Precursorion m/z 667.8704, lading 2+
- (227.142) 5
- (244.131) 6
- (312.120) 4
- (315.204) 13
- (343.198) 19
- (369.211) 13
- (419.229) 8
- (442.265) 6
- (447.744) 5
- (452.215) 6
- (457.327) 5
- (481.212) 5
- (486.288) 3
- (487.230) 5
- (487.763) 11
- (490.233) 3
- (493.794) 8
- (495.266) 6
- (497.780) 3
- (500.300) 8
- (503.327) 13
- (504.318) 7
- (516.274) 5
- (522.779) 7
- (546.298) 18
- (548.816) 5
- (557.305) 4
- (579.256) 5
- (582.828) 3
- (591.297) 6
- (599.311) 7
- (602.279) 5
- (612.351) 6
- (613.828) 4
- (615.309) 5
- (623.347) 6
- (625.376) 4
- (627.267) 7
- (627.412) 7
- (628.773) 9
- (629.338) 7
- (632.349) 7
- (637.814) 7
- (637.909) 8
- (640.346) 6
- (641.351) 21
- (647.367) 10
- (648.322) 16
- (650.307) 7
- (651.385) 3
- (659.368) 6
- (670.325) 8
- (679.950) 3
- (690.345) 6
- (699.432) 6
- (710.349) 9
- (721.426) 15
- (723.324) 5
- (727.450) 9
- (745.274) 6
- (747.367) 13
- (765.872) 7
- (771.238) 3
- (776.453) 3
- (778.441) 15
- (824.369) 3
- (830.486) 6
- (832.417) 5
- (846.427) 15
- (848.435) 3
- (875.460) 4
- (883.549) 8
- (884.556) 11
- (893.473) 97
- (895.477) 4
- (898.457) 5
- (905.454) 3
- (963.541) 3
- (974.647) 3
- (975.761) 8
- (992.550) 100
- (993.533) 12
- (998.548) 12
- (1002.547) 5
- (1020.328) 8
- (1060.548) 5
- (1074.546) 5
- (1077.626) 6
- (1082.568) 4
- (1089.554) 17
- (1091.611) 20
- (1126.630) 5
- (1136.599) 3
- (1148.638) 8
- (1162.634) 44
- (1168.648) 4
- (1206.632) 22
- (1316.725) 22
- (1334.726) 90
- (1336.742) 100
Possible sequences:
* ATAVVDGAFKEVK, probability 0.99
PTMs: none; Mass error: +1.6 ppm; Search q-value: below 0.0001
Peak labels: y9 992.550 | y8 893.473 | precursor 1334.726 | y11 1162.634 | y10 1091.611 | b4 343.198 | y10 2+ 546.298 | b11 1089.554 | y6 721.426 | y7 778.441 | a4 315.204 | y4 503.327 | y9-H2O 2+ 487.763 | y12 2+ 632.349 | y12-H2O 2+ 623.347 | b5 442.265 | b3 244.131 | precursor-NH3 2+ 659.368 | b9 832.417 | y8-H2O 875.460 | y4-NH3 486.288

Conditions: Sample from Homo sapiens. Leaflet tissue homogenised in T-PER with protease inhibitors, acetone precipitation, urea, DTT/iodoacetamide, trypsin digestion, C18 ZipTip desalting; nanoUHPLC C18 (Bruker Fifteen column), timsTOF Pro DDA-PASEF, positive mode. Peptides were produced with trypsin as the protease.